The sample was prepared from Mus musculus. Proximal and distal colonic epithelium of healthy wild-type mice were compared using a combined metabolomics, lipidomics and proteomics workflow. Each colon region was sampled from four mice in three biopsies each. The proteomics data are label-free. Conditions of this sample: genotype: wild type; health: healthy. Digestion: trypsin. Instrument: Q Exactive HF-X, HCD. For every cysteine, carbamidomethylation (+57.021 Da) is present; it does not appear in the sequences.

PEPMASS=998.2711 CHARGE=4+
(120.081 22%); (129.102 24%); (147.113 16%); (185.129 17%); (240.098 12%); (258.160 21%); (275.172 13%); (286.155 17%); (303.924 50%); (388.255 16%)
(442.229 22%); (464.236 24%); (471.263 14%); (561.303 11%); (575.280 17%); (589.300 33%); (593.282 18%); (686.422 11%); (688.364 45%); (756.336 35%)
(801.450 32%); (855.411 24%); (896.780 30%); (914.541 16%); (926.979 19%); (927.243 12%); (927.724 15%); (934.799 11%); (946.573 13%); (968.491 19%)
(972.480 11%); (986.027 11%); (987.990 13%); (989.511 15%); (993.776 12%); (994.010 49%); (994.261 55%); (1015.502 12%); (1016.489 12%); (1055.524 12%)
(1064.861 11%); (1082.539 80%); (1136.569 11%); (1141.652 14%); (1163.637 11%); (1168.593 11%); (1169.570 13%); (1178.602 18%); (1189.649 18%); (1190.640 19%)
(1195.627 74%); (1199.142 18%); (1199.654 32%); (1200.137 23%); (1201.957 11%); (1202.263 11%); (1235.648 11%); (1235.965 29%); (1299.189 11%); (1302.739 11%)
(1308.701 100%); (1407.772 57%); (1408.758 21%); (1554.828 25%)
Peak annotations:
147.113: y1 +K
275.172: y2 +Q
388.255: y3 +L
686.422: y6 +AQV
946.573: y8 +FL
1189.649: y10 +NE
1302.739: y11 +L
1163.637: y20^2
1199.142: y21^2 +A
1299.189: y23^2 +SI
1201.957: y32^3
1235.648: y33^3 +T
926.979: y33^4
286.155: b2 +WV
1168.593: b21^2
896.780: b24^3 +SHQ
972.480: b26^3 +LN
1015.502: b27^3 +E
129.102: y1-H2O
1190.640: y21-NH3^2
258.160: a2
993.776: p-H2O^4
994.010: p-NH3^4
120.081: imm F
994.261: p-NH3^4 13C
1199.654: y21^2 13C
Hits:
- WVTAKEEDLSSFSIADLKDLSSHQLNEFLAQVLQK, fairly high
Mods: none | Molecular formula: C179H281N45O58 | Monoisotopic mass: 3989.0422 Da | Precursor mass error: +3.3 ppm | Share of listed intensity explained: 34% | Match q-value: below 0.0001 | Source protein: Leukotriene A-4 hydrolase (Lta4h, P24527) | Taxon: Mus musculus | Neutral mass: 3989.055 Da | Residues the ladder does not order: W1-V2, A4-F12, S13-I14, D16-S21, S22-Q24, F28-L29, A30-V32
Further peaks fit a co-eluting peptide: LAEQFVLLNLVYETTDK (2+, m/z 998.54): b2 185.129, b4 442.229, y4 464.236, b5 589.300, y5 593.282, b6 688.364, y6 756.336, b7 801.450, y7 855.411, b8 914.541, y8 968.491, y9 1082.539, y10 1195.627, y11 1308.701, y12 1407.772